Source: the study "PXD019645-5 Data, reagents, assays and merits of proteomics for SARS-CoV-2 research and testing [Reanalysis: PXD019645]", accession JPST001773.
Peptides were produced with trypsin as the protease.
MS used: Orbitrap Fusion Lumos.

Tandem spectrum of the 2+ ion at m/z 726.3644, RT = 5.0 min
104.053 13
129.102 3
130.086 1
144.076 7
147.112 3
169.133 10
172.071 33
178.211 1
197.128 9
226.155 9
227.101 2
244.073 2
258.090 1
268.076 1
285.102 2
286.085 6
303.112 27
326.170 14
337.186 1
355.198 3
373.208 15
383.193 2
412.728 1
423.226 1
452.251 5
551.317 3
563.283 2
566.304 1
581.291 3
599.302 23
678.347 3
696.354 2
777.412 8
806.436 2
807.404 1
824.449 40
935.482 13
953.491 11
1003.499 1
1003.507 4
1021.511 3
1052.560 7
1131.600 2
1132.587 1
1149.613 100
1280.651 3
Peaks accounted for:
mz,ion
147.112,y1 +K
373.208,y3 +PE
599.302,y5 +PE
824.449,y7 +PK
412.728,y7(2+)
953.491,y8 +E
1052.560,y9 +V
1149.613,y10 +P
1280.651,y11 +M
172.071,b2 +NG
303.112,b3 +M
129.102,y1-H2O
130.086,y1-NH3
355.198,y3-H2O
581.291,y5-H2O
806.436,y7-H2O
935.482,y8-H2O
1131.600,y10-H2O
1132.587,y10-NH3
566.304,y10-H2O(2+)
285.102,b3-H2O
286.085,b3-NH3
144.076,a2
169.133,PV-CO internal
197.128,PV internal
226.155,PK internal
227.101,EP internal
326.170,PVE internal
423.226,PVEP internal
452.251,EPKP internal
551.317,PVEPK internal
678.347,PKPEPE internal
104.053,M immonium
First choice: NGMPVEPKPEPEK
ID confidence: almost certain
Modified residues: none
Molecular formula: C63H102N16O21S
Calculated monoisotopic mass: 1450.7126 Da
Mass error: +1.1 ppm
Backbone bonds with an ion: 8 of 12
Precursor neutral mass: 1450.714 Da
Residues the ladder does not order: N1-G2, P7-K8, P9-E10, P11-E12